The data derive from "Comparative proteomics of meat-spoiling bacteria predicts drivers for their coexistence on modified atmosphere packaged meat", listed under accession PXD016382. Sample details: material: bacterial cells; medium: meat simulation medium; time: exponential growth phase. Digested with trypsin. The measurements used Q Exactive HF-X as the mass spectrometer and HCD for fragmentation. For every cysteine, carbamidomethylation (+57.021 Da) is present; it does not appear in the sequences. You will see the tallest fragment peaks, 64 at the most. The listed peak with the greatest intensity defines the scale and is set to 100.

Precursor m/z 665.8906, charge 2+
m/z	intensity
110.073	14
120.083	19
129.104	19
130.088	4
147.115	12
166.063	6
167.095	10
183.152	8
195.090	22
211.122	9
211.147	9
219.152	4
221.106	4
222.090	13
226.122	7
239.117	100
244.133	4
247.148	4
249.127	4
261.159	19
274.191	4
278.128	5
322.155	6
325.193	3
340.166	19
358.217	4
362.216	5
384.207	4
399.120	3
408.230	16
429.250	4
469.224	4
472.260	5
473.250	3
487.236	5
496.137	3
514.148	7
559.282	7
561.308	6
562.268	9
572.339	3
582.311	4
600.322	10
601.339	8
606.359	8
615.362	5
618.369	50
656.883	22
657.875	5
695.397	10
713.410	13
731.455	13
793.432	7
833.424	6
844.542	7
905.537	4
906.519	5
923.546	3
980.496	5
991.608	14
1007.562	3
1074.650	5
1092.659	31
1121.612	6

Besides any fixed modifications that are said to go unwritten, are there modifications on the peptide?
No, none.

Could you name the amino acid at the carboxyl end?
Lysine, i.e. K.

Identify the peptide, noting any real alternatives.
* THTFLLPLFNK	99%

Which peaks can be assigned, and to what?
immonium H (110.07), immonium F (120.08), y1-H2O+ (129.10), y1-NH3+ (130.09), y1+ (147.12), internal LP-CO (183.15), a2+ (211.12), internal LP (211.15), b2-H2O+ (221.11), b2+ (239.12), y2-NH3+ (244.13), internal TF (249.13), y2+ (261.16), b3-H2O+ (322.16), b3+ (340.17), internal PLF (358.22), y3+ (408.23), b4-H2O+ (469.22), internal PLFN (472.26), b4+ (487.24), b5-H2O+ (582.31), b5+ (600.32), y5-NH3+ (601.34), y10-H2O++ (606.36), y10++ (615.36), y5+ (618.37), parent-H2O++ (656.88), b6-H2O+ (695.40), b6+ (713.41), y6+ (731.46), y7+ (844.54), b8-H2O+ (905.54), b8+ (923.55), y8+ (991.61), y9-H2O+ (1074.65), y9+ (1092.66)

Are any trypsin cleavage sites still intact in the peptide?
Count: 0.

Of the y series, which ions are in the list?
y1, y2, y3, y5, y6, y7, y8, y9 and y10.

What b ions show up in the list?
b2, b3, b4, b5, b6 and b8.